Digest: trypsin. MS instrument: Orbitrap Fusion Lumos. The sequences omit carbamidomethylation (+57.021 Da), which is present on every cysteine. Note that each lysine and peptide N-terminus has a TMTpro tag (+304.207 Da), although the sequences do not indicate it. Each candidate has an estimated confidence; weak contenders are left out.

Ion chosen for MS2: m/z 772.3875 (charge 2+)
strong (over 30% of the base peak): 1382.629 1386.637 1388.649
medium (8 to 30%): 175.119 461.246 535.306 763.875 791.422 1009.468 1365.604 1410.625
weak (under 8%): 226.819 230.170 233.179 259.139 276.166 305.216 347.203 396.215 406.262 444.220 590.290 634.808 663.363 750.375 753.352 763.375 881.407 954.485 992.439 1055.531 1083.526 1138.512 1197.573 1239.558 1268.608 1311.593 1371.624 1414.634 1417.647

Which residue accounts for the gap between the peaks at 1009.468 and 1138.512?
Difference 129.044, in line with glutamate (E) (residue mass 129.043).

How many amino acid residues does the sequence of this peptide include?
Peptide length = 10 residues.

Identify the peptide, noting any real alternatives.
TEQQYENATR [very high]

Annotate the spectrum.
y(1)	175.119
y(2)	276.166
y(3)	347.203
y(4)	461.246
y(5)	590.290
y(6)	753.352
y(7)	881.407
y(8)	1009.468
y(9)	1138.512
b(1)	406.262
b(2)	535.306
b(3)	663.363
b(4)	791.422
b(5)	954.485
b(6)	1083.526
b(7)	1197.573
b(8)	1268.608
y(2)-NH3	259.139
y(4)-NH3	444.220
y(8)-NH3	992.439
a(6)	1055.531
prec-H2O 2+	763.375
prec-NH3 2+	763.875
whole tag	305.216

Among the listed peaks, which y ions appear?
y1, y2, y3, y4, y5, y6, y7, y8 and y9.

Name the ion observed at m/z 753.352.
At m/z 753.352 the ion is y(6), which denotes the last 6 residues (YENATR), charge 1+.